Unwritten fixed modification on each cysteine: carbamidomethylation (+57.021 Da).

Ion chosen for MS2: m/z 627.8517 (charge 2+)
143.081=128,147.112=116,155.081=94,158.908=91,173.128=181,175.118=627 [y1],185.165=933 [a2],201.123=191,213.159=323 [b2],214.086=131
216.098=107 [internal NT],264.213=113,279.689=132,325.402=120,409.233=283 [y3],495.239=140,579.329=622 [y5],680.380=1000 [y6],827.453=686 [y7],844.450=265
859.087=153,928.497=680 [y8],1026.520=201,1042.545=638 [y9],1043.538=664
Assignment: VINTFTGLPHR [99%]
Modifications: none; Calculated mass: 1253.6881 Da; Bonds covered: 7 of 10; Source protein: UDP-N-acetylmuramoylalanine--D-glutamate ligase (murD, Q6MIF8); Protein positions: 317-327; Residues the ladder does not order: V1-I2, G7-L8, P9-H10

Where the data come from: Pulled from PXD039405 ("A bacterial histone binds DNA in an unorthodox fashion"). Experimental condition: organism: Bdellovibrio bacteriovorus; material: cells; extract: whole cell extract; method: Q Exactive, HCD, 120 min gradient. Proteolytic enzyme: trypsin. The technique used to fragment the peptides was HCD.